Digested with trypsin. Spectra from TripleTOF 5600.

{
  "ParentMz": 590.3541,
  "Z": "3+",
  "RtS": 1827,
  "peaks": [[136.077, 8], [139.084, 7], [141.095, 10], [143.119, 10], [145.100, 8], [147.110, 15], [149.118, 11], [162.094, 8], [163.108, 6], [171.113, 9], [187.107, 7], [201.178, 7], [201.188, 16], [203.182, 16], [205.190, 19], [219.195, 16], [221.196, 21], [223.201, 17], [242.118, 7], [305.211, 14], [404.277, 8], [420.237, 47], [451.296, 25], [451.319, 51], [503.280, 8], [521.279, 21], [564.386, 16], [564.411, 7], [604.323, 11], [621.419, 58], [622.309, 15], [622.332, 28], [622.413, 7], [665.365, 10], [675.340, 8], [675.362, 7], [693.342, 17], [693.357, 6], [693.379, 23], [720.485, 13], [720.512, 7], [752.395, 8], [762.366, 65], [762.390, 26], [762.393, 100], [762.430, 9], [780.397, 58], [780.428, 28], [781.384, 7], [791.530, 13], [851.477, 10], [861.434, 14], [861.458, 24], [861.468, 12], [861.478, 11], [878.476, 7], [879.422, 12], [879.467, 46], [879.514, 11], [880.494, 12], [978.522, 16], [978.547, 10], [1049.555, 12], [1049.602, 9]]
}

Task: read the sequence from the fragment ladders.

The precursor at m/z 590.3541, charge 3+, has a neutral mass of 1768.040 Da.

y ions, from the C-terminus, starting at water plus a proton (19.018):
y1 451.319: +432.301 = K(+304.21)
y2 564.411: +113.092 = L/I
y3 621.419: +57.008 = G
y4 720.485: +99.066 = V
y5 791.530: +71.045 = A
The whole peptide (MH+) lies 977.52 above the last y ion, matching residues left unassigned

b series, N-terminal end first, starting from the mass of a proton (1.007):
b1 420.237: +419.230 = D with the terminal +304.21
b2 521.279: +101.042 = T
b3 622.332: +101.053 = T
b4 693.379: +71.047 = A
b5 780.397: +87.018 = S
b6 879.467: +99.070 = V
b7 978.547: +99.080 = V

(itraq8)-DTTASVVAVGLK(itraq8), calculated mass 1768.056 Da, is the peptide that was matched. Note that the steps do not separate L from I.

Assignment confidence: 99%
Annotation: 451.319 = y1, 564.411 = y2, 621.419 = y3, 720.485 = y4, 791.530 = y5, 420.237 = b1, 521.279 = b2, 622.332 = b3, 693.379 = b4, 780.397 = b5, 879.467 = b6, 978.547 = b7, 1049.555 = b8, 503.280 = b2-H2O, 604.323 = b3-H2O, 675.362 = b4-H2O, 762.393 = b5-H2O, 861.458 = b6-H2O, 851.477 = a6, 171.113 = int(VA), 187.107 = int(SV), 305.211 = intact tag